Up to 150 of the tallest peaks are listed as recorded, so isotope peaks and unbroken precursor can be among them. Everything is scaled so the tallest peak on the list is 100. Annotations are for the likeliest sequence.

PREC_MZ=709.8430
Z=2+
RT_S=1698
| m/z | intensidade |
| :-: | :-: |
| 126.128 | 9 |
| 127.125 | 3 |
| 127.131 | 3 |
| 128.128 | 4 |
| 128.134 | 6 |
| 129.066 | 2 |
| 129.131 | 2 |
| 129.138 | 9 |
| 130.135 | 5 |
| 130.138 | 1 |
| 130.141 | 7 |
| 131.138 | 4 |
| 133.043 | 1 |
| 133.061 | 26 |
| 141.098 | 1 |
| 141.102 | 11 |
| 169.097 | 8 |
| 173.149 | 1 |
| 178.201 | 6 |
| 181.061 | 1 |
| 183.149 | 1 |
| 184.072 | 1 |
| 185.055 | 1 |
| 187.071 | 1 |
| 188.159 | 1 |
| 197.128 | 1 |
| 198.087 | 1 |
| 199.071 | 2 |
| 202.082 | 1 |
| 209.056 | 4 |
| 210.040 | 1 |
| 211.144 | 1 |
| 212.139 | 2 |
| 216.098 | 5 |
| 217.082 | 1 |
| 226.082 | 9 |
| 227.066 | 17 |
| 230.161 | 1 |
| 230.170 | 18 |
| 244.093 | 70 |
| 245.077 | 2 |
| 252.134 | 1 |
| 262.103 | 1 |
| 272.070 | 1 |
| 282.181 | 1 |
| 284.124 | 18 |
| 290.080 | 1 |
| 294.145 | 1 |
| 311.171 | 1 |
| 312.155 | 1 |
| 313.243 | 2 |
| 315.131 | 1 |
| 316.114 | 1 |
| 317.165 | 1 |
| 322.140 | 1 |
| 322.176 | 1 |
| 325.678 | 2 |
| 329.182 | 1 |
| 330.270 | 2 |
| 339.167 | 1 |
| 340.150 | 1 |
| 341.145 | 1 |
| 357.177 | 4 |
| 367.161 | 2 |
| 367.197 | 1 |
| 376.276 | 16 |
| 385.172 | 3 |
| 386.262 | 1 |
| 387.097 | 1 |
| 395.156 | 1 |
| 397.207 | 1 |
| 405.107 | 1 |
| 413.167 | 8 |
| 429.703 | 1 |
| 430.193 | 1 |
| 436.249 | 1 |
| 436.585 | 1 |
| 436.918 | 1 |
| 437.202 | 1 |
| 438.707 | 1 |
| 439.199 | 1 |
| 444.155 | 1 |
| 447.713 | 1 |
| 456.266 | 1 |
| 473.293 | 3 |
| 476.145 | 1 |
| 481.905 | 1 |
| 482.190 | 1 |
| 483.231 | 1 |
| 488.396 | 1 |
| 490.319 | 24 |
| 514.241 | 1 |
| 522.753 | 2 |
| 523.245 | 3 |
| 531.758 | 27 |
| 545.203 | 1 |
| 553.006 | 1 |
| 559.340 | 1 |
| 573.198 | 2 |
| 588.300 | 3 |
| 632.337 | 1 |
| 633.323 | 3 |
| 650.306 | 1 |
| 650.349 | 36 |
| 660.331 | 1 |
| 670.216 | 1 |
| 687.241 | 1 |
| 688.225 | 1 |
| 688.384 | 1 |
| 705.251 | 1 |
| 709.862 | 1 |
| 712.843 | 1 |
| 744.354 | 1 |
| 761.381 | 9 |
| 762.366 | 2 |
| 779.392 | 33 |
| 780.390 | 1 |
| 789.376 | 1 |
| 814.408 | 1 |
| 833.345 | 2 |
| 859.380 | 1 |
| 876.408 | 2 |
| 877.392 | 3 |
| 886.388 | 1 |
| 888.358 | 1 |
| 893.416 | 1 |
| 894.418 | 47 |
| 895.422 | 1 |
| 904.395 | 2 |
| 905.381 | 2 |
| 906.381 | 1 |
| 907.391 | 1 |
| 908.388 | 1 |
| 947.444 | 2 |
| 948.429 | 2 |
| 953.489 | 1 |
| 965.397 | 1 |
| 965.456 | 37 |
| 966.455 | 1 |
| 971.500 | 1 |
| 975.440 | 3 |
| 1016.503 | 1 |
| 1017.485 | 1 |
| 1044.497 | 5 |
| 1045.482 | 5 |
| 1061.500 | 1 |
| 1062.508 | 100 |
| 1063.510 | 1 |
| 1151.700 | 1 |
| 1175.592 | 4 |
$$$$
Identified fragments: y1 376.276 | y2 490.319 | y3 650.349 | y4 779.392 | y5 894.418 | y5 2+ 447.713 | y6 965.456 | y6 2+ 483.231 | y7 1062.508 | y7 2+ 531.758 | y8 1175.592 | y8 2+ 588.300 | b2 244.093 | b3 357.177 | y2-NH3 473.293 | y3-H2O 632.337 | y3-NH3 633.323 | y4-H2O 761.381 | y4-NH3 762.366 | y5-H2O 876.408 | y5-NH3 877.392 | y5-H2O 2+ 438.707 | y5-NH3 2+ 439.199 | y6-H2O 947.444 | y6-NH3 948.429 | y7-H2O 1044.497 | y7-NH3 1045.482 | y7-H2O 2+ 522.753 | y7-NH3 2+ 523.245 | b2-H2O 226.082 | b2-NH3 227.066 | b3-H2O 339.167 | b3-NH3 340.150 | b4-NH3 437.202 | a2 216.098 | a3 329.182 | int. PA-CO 141.102 | int. PA 169.097 | int. LP-CO 183.149 | int. AD 187.071 | int. LP 211.144 | int. DE-CO 217.082 | int. DE 245.077 | int. EC(cam)-H2O 272.070 | int. LPA 282.181 | int. PAD 284.124 | int. EC(cam) 290.080 | int. ADE 316.114 | int. DEC(cam)-H2O 387.097 | int. LPAD 397.207 | int. DEC(cam) 405.107 | int. PADE 413.167 | int. ADEC(cam) 476.145 | int. PADEC(cam) 573.198 | int. PADEC(cam)N 687.241 | immonium C(cam) 133.043 | cleaved tag 230.170 | reporter 126.128 | reporter 127.125 | reporter 127.131 | reporter 128.128 | reporter 128.134 | reporter 129.131 | reporter 129.138 | reporter 130.135 | reporter 130.138 | reporter 130.141 | reporter 131.138 | y4 iso1 780.390 | y5 iso1 895.422 | y6 iso1 966.455 | y7 iso1 1063.510
Suggested sequence: DQLPADEC(cam)NK(tmt)
How sure: confident
Modified residues: carbamidomethylation on C8 and a TMT 6/10/11-plex tag on K10
Chemical formula: C55[13C]4H96N15[15N]O22S
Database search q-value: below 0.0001
Protein: Stress-70 protein, mitochondrial (Hspa9, P38647)
Position in protein: 601-610

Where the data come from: The sample was obtained from Mus musculus. Sample conditions: run type: fraction series; material: liver; genotype: Hlcs floxed; time: 24 h fasted; tmt mix: eGFP-injected control and iCre-injected Hlcs liver knockout; fraction: 23. Proteins were proteolysed with trypsin. Precursors were fragmented using HCD; instrument: Orbitrap Fusion Lumos.